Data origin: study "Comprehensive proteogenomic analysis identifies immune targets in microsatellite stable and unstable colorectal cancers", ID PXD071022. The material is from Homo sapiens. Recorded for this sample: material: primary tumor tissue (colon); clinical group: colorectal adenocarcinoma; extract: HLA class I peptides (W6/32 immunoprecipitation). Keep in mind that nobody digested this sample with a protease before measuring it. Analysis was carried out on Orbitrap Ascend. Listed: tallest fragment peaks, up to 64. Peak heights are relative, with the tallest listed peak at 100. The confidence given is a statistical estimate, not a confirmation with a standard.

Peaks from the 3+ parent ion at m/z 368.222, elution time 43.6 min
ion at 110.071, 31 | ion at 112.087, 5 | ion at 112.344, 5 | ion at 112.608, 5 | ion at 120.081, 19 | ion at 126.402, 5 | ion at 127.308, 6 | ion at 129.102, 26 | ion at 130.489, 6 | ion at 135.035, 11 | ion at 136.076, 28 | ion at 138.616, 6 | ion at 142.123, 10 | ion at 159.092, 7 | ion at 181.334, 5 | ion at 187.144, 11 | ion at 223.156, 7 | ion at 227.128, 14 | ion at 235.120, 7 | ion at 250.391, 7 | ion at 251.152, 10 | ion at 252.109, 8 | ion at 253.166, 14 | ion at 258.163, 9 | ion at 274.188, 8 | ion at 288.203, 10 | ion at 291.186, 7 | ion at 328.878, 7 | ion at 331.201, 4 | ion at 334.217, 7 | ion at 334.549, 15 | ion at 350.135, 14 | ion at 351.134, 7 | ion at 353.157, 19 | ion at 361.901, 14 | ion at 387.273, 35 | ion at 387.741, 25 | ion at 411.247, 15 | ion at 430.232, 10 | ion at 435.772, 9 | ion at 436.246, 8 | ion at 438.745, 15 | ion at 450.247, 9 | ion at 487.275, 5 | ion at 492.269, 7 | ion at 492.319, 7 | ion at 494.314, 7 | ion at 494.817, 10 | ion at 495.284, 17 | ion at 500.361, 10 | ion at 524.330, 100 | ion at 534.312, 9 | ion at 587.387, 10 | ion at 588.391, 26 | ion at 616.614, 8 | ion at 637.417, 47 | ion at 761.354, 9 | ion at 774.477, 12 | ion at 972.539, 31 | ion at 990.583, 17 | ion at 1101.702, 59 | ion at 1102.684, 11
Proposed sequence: ITNHIHVRI
Confidence: very strong, 99%
Other contenders: none close
Mods: none
Share of listed intensity explained: 39%
Bonds covered: 6 of 8
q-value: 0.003
Protein's organism: Homo sapiens
Ion assignments: 524.330 [y4], 637.417 [y5], 387.273 [y3], 972.539 [y8-NH3], 110.071 [imm(H)], 387.741 [y6²⁺], 353.157 [int. TNH], 495.284 [y8²⁺], 774.477 [y6], 187.144 [a2], 288.203 [y2], 436.246 [y7-NH3²⁺], 112.087 [imm(R-NH3)], 487.275 [int. HIHV]